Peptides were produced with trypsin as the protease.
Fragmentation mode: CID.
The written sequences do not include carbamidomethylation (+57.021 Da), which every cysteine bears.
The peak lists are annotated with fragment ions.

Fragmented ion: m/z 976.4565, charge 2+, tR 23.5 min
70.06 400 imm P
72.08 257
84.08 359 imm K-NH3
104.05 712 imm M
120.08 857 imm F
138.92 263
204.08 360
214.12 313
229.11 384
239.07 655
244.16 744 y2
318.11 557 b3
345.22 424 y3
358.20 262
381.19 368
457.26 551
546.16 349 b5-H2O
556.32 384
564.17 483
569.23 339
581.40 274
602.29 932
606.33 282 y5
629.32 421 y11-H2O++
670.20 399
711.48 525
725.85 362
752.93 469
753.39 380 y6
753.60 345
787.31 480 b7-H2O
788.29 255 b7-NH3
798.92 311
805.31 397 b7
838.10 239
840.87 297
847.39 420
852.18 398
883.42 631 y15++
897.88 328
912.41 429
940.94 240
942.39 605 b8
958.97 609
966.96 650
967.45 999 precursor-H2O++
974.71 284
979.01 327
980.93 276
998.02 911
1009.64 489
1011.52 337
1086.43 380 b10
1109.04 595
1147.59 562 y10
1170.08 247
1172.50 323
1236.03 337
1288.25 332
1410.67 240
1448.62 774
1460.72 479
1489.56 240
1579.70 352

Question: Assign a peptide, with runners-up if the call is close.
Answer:
- GEMMDLQHGSLFFNTPK (0.99)

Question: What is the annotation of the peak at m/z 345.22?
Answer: The peak at m/z 345.22 comes from y3, that is, the last 3 residues (TPK), charge 1+.

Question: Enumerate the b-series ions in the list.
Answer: b3, b7, b8 and b10.

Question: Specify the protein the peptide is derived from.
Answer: L-lactate dehydrogenase (LDHC, A0A5F5PIH4), residues 60 to 76.

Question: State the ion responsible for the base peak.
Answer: m/z 967.45: precursor-H2O++, the whole peptide after loss of water.